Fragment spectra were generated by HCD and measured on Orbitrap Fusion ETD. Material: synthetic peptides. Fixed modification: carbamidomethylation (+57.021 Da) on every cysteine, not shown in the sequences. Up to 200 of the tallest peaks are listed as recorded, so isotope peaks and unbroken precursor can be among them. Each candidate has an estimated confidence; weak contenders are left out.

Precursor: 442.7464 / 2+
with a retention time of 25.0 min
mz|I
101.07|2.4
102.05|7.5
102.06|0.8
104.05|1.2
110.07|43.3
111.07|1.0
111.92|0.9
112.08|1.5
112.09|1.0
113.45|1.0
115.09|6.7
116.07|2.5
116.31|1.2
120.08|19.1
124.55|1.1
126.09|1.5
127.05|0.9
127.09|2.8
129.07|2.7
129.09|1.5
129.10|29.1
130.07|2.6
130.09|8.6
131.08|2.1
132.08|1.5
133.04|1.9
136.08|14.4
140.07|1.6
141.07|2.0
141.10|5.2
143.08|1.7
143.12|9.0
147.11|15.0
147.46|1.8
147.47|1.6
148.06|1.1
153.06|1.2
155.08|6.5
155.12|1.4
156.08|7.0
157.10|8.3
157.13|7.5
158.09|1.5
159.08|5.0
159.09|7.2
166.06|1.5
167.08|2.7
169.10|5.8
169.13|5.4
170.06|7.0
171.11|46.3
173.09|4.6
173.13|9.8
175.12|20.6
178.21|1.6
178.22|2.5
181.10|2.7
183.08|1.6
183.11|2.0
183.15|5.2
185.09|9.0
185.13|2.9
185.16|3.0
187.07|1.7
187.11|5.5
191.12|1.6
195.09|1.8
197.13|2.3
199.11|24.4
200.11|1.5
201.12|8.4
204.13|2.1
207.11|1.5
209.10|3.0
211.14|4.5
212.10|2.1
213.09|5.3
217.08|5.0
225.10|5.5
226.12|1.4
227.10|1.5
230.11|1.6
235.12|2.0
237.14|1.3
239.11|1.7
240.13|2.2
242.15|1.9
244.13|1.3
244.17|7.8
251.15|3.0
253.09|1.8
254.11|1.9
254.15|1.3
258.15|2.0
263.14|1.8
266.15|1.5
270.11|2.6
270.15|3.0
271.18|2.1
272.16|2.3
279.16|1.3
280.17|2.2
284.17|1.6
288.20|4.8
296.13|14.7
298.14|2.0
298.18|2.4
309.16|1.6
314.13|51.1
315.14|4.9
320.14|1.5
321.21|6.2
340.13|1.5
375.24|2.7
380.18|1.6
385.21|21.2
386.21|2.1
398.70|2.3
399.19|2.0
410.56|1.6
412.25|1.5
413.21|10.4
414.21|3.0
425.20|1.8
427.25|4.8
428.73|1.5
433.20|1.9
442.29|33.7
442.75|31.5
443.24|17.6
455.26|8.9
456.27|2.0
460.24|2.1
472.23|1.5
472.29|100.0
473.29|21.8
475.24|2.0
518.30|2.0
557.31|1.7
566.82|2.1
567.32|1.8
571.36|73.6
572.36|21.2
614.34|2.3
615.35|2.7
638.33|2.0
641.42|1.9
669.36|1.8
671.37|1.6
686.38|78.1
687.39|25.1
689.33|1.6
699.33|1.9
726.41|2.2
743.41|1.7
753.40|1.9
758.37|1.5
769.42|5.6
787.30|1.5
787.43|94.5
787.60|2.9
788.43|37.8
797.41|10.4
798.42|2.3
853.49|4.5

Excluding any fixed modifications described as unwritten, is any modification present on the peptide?
No, none to report.

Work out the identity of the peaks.
175.12  y1
288.20  y2
375.24  y3
472.29  y4
571.36  y5
686.38  y6
787.43  y7
199.11  b2
314.13  b3
413.21  b4
158.09  y1-17
271.18  y2-17
455.26  y4-17
669.36  y6-17
769.42  y7-18
181.10  b2-18
296.13  b3-18
171.11  a2
385.21  a4
442.75  prec^2
157.10  int(PS-28)
167.08  int(PS-18)
169.13  int(VP-28)
173.13  int(SI-28)
183.11  int(SI-18)
185.09  int(PS)
197.13  int(VP)
201.12  int(SI)
217.08  int(TD)
280.17  int(PSI-18)
298.18  int(PSI)
399.19  int(DVPS)
112.09  immonium R-17
200.11  b2 M+1
315.14  b3 M+1
386.21  a4 M+1
414.21  b4 M+1
456.27  y4-17 M+1
473.29  y4 M+1
572.36  y5 M+1
687.39  y6 M+1
788.43  y7 M+1

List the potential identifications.
PTDVPSIR 99%

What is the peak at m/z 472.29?
That peak, m/z 472.29, is y4: the last 4 residues (PSIR), charge 1+.